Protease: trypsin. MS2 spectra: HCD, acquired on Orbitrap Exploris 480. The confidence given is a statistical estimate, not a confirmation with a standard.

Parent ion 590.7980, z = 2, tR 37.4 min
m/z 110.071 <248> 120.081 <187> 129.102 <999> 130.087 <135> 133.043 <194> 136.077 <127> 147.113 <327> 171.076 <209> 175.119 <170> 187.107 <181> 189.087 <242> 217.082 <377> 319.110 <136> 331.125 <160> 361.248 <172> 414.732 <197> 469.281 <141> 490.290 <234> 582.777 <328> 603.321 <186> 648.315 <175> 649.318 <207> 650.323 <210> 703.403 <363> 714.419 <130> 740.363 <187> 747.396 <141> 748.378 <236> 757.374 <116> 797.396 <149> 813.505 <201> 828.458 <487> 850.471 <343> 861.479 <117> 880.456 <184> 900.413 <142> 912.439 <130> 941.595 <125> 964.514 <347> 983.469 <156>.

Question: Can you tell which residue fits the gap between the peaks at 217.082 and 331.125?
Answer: Difference 114.043, in line with asparagine (N) (residue mass 114.043).

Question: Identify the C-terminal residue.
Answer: Lysine, symbol K.

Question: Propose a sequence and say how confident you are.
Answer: TN(deam)NFNVETLK
P(correct): 0.98

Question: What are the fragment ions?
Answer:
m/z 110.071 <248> [?] 120.081 <187> [imm F] 129.102 <999> [y1-18] 130.087 <135> [y1-17] 133.043 <194> [?] 136.077 <127> [?] 147.113 <327> [y1] 171.076 <209> [?] 175.119 <170> [?] 187.107 <181> [?] 189.087 <242> [a2] 217.082 <377> [b2] 319.110 <136> [?] 331.125 <160> [b3] 361.248 <172> [y3] 414.732 <197> [?] 469.281 <141> [?] 490.290 <234> [y4] 582.777 <328> [?] 603.321 <186> [?] 648.315 <175> [?] 649.318 <207> [?] 650.323 <210> [?] 703.403 <363> [y6] 714.419 <130> [?] 740.363 <187> [?] 747.396 <141> [?] 748.378 <236> [?] 757.374 <116> [?] 797.396 <149> [?] 813.505 <201> [?] 828.458 <487> [?] 850.471 <343> [y7] 861.479 <117> [?] 880.456 <184> [?] 900.413 <142> [?] 912.439 <130> [?] 941.595 <125> [?] 964.514 <347> [y8] 983.469 <156> [?].